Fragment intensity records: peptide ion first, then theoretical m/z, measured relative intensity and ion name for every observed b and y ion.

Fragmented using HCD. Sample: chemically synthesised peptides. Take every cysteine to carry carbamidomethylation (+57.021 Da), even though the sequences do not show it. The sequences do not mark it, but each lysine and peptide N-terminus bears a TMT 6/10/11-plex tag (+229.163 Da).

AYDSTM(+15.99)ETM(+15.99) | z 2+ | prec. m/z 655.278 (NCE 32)
- mz: 166.053 | relInt: 1.00 | label: y1
- mz: 267.101 | relInt: 0.69 | label: y2
- mz: 301.207 | relInt: 0.09 | label: b1
- mz: 464.271 | relInt: 0.10 | label: b2
- mz: 579.298 | relInt: 0.54 | label: b3
- mz: 666.330 | relInt: 0.33 | label: b4
- mz: 767.377 | relInt: 0.85 | label: b5
- mz: 914.413 | relInt: 0.54 | label: b6
- mz: 1043.455 | relInt: 0.57 | label: b7
- mz: 1144.503 | relInt: 0.23 | label: b8

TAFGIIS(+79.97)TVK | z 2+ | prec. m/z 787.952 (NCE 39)
- mz: 331.218 | relInt: 0.63 | label: b1
- mz: 376.276 | relInt: 1.00 | label: y1
- mz: 402.255 | relInt: 0.73 | label: b2
- mz: 475.344 | relInt: 0.20 | label: y2
- mz: 549.323 | relInt: 0.40 | label: b3
- mz: 576.392 | relInt: 0.17 | label: y3
- mz: 606.345 | relInt: 0.69 | label: b4
- mz: 719.429 | relInt: 0.54 | label: b5
- mz: 832.513 | relInt: 0.16 | label: b6

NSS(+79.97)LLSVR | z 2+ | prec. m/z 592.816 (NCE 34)
- mz: 175.119 | relInt: 1.00 | label: y1
- mz: 274.187 | relInt: 0.16 | label: y2
- mz: 344.213 | relInt: 0.21 | label: b1
- mz: 361.219 | relInt: 0.35 | label: y3
- mz: 431.245 | relInt: 0.13 | label: b2
- mz: 474.303 | relInt: 0.13 | label: y4
- mz: 587.388 | relInt: 0.31 | label: y5
- mz: 824.412 | relInt: 0.08 | label: b5

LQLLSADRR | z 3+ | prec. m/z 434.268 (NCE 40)
- mz: 166.114 | relInt: 0.32 | label: y2²⁺
- mz: 175.119 | relInt: 0.63 | label: y1
- mz: 223.627 | relInt: 0.02 | label: y3²⁺
- mz: 259.146 | relInt: 0.03 | label: y4²⁺
- mz: 302.662 | relInt: 0.03 | label: y5²⁺
- mz: 331.220 | relInt: 0.10 | label: y2
- mz: 343.254 | relInt: 0.50 | label: b1
- mz: 359.204 | relInt: 0.03 | label: y6²⁺
- mz: 415.746 | relInt: 0.03 | label: y7²⁺
- mz: 471.313 | relInt: 1.00 | label: b2
- mz: 479.775 | relInt: 0.04 | label: y8²⁺
- mz: 584.397 | relInt: 0.25 | label: b3
- mz: 604.316 | relInt: 0.04 | label: y5
- mz: 697.481 | relInt: 0.03 | label: b4
- mz: 717.400 | relInt: 0.02 | label: y6
- mz: 784.513 | relInt: 0.02 | label: b5
- mz: 970.577 | relInt: 0.03 | label: b7

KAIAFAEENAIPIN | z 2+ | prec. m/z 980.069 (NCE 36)
- mz: 246.145 | relInt: 0.03 | label: y2
- mz: 343.198 | relInt: 0.23 | label: y3
- mz: 456.282 | relInt: 0.01 | label: y4
- mz: 587.428 | relInt: 0.07 | label: b1
- mz: 595.371 | relInt: 0.30 | label: b7²⁺
- mz: 658.465 | relInt: 0.06 | label: b2
- mz: 659.892 | relInt: 0.57 | label: b8²⁺
- mz: 716.914 | relInt: 1.00 | label: b9²⁺
- mz: 752.432 | relInt: 0.46 | label: b10²⁺
- mz: 771.549 | relInt: 0.08 | label: b3
- mz: 808.974 | relInt: 0.02 | label: b11²⁺
- mz: 842.586 | relInt: 0.08 | label: b4
- mz: 989.655 | relInt: 0.06 | label: b5
- mz: 1060.692 | relInt: 0.04 | label: b6
- mz: 1189.734 | relInt: 0.03 | label: b7
- mz: 1318.777 | relInt: 0.02 | label: b8
- mz: 1432.820 | relInt: 0.04 | label: b9
- mz: 1503.857 | relInt: 0.04 | label: b10
- mz: 1616.941 | relInt: 0.01 | label: b11

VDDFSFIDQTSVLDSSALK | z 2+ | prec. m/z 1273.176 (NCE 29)
- mz: 329.239 | relInt: 0.24 | label: b1
- mz: 376.276 | relInt: 0.75 | label: y1
- mz: 444.266 | relInt: 0.50 | label: b2
- mz: 489.360 | relInt: 0.28 | label: y2
- mz: 559.292 | relInt: 0.95 | label: b3
- mz: 560.397 | relInt: 0.17 | label: y3
- mz: 647.429 | relInt: 0.14 | label: y4
- mz: 706.361 | relInt: 0.25 | label: b4
- mz: 734.461 | relInt: 1.00 | label: y5
- mz: 793.393 | relInt: 0.25 | label: b5
- mz: 849.488 | relInt: 0.36 | label: y6
- mz: 940.461 | relInt: 0.35 | label: b6
- mz: 962.572 | relInt: 0.41 | label: y7
- mz: 1053.545 | relInt: 0.49 | label: b7
- mz: 1061.640 | relInt: 0.11 | label: y8
- mz: 1148.672 | relInt: 0.28 | label: y9
- mz: 1168.572 | relInt: 0.95 | label: b8
- mz: 1249.720 | relInt: 0.26 | label: y10
- mz: 1296.631 | relInt: 0.23 | label: b9
- mz: 1377.779 | relInt: 0.59 | label: y11
- mz: 1397.679 | relInt: 0.15 | label: b10
- mz: 1484.711 | relInt: 0.09 | label: b11
- mz: 1492.806 | relInt: 0.38 | label: y12
- mz: 1583.779 | relInt: 0.13 | label: b12
- mz: 1605.890 | relInt: 0.14 | label: y13
- mz: 1696.863 | relInt: 0.10 | label: b13
- mz: 1752.958 | relInt: 0.07 | label: y14
- mz: 1811.890 | relInt: 0.29 | label: b14
- mz: 1839.990 | relInt: 0.09 | label: y15
- mz: 1987.059 | relInt: 0.16 | label: y16

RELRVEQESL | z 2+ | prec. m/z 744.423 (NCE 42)
- mz: 132.102 | relInt: 0.32 | label: y1
- mz: 219.134 | relInt: 0.49 | label: y2
- mz: 386.271 | relInt: 0.49 | label: b1
- mz: 442.287 | relInt: 0.07 | label: b5²⁺
- mz: 506.809 | relInt: 1.00 | label: b6²⁺
- mz: 515.314 | relInt: 0.46 | label: b2
- mz: 570.838 | relInt: 0.19 | label: b7²⁺
- mz: 628.398 | relInt: 0.17 | label: b3
- mz: 635.359 | relInt: 0.63 | label: b8²⁺
- mz: 678.875 | relInt: 0.44 | label: b9²⁺
- mz: 860.447 | relInt: 0.27 | label: y7
- mz: 973.531 | relInt: 0.47 | label: y8
- mz: 1012.610 | relInt: 0.08 | label: b6
- mz: 1102.574 | relInt: 0.42 | label: y9

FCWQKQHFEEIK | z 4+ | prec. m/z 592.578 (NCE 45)
- mz: 376.276 | relInt: 1.00 | label: y1
- mz: 377.239 | relInt: 0.40 | label: b1
- mz: 489.360 | relInt: 0.49 | label: y2
- mz: 537.269 | relInt: 0.95 | label: b2
- mz: 604.836 | relInt: 0.84 | label: b5²⁺
- mz: 618.402 | relInt: 0.39 | label: y3
- mz: 668.865 | relInt: 0.44 | label: b6²⁺
- mz: 723.349 | relInt: 0.27 | label: b3
- mz: 737.395 | relInt: 0.07 | label: b7²⁺
- mz: 747.445 | relInt: 0.37 | label: y4
- mz: 851.407 | relInt: 0.26 | label: b4
- mz: 875.450 | relInt: 0.02 | label: b9²⁺
- mz: 894.513 | relInt: 0.24 | label: y5
- mz: 1031.572 | relInt: 0.05 | label: y6

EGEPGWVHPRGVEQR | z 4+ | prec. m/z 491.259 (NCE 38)
- mz: 175.119 | relInt: 0.13 | label: y1
- mz: 303.178 | relInt: 0.36 | label: y2
- mz: 326.846 | relInt: 0.07 | label: y8³⁺
- mz: 359.213 | relInt: 0.15 | label: b1
- mz: 372.709 | relInt: 0.02 | label: y6²⁺
- mz: 416.234 | relInt: 0.51 | label: b2
- mz: 421.236 | relInt: 0.57 | label: y7²⁺
- mz: 432.220 | relInt: 0.02 | label: y3
- mz: 473.253 | relInt: 0.09 | label: y12³⁺
- mz: 489.765 | relInt: 0.57 | label: y8²⁺
- mz: 531.289 | relInt: 0.03 | label: y4
- mz: 539.299 | relInt: 0.74 | label: y9²⁺
- mz: 545.277 | relInt: 1.00 | label: b3
- mz: 588.310 | relInt: 0.09 | label: y5
- mz: 632.339 | relInt: 0.45 | label: y10²⁺
- mz: 642.330 | relInt: 0.04 | label: b4
- mz: 660.850 | relInt: 0.74 | label: y11²⁺
- mz: 699.351 | relInt: 0.37 | label: b5
- mz: 709.376 | relInt: 0.23 | label: y12²⁺
- mz: 841.464 | relInt: 0.03 | label: y7
- mz: 885.430 | relInt: 0.07 | label: b6
- mz: 984.499 | relInt: 0.02 | label: b7

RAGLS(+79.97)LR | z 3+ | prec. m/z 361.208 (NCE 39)
- mz: 175.119 | relInt: 1.00 | label: y1
- mz: 193.639 | relInt: 0.36 | label: b1²⁺
- mz: 229.158 | relInt: 0.04 | label: b2²⁺
- mz: 257.669 | relInt: 0.37 | label: b3²⁺
- mz: 288.203 | relInt: 0.37 | label: y2
- mz: 314.211 | relInt: 0.24 | label: b4²⁺
- mz: 386.271 | relInt: 0.01 | label: b1
- mz: 457.308 | relInt: 0.02 | label: b2
- mz: 514.330 | relInt: 0.06 | label: b3
- mz: 627.414 | relInt: 0.06 | label: b4